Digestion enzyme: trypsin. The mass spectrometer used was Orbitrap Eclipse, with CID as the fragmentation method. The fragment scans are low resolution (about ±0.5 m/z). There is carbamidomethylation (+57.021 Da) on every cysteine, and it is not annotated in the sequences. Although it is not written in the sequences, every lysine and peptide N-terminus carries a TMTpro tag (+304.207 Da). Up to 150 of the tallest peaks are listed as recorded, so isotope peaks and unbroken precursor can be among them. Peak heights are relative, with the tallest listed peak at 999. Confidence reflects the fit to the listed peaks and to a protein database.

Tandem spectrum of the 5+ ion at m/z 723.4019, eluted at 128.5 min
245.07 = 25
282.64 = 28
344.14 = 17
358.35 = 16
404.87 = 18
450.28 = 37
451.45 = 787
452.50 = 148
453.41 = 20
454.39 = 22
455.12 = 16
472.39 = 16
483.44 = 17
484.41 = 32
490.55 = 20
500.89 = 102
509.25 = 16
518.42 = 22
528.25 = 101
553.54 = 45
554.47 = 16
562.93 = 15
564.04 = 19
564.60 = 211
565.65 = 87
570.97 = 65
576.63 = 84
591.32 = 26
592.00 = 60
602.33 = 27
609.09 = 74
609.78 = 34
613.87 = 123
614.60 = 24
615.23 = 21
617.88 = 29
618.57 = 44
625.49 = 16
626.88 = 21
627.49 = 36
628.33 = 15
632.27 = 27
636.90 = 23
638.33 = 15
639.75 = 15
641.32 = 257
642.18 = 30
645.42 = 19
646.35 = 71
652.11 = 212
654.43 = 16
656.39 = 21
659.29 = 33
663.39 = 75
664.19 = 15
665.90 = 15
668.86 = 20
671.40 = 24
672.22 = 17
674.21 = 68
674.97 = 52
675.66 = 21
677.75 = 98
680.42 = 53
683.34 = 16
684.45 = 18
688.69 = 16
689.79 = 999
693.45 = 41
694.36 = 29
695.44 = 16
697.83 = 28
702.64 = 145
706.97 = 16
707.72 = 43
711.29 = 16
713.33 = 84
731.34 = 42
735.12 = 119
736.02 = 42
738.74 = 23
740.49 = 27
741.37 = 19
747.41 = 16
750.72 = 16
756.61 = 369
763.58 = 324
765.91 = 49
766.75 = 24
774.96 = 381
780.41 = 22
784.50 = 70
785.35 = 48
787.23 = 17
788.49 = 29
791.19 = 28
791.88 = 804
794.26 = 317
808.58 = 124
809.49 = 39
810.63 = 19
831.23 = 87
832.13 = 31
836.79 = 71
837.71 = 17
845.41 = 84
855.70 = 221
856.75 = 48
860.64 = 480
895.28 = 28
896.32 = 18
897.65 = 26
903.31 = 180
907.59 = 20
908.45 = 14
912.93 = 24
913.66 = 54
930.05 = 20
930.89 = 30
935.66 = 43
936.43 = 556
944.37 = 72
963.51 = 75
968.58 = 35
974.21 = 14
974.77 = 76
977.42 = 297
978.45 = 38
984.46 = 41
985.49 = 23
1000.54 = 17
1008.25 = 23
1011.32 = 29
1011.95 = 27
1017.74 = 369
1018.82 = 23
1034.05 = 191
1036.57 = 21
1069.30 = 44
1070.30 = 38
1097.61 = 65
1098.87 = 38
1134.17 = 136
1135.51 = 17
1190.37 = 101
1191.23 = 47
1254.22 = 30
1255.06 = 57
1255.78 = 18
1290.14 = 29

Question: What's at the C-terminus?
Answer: Lysine, K.

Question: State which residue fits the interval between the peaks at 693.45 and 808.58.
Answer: The gap equals 115.13 and corresponds to aspartate (D), which has a residue mass of 115.03.

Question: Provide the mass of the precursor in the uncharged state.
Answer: 3611.973 Da, obtained as 5 × (m/z − 1.00728).

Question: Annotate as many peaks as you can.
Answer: y1+ +K at 451.45; y2+ +L at 564.60; y3+ +E at 693.45; y4+ +D at 808.58; y12++ at 831.23; b5++ at 576.63; b7++ +TT at 677.75; b8++ +D at 735.12; b9++ +L at 791.88; b10++ +Q at 855.70; b12++ +DQ at 977.42; b13++ +I at 1034.05; b16++ +AEL at 1190.37; y1+ iso1 at 452.50; y2+ iso1 at 565.65; y4+ iso1 at 809.49

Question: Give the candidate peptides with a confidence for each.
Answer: KLDGETTDLQDQIAELQAQVDELK, 99%

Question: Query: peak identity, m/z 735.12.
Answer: The ion observed at m/z 735.12 is b8++. It represents the first 8 residues (KLDGETTD), charge 2+.

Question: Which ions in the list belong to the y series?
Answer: y1, y2, y3, y4 and y12.

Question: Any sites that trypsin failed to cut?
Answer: Missed sites: 1, after K1.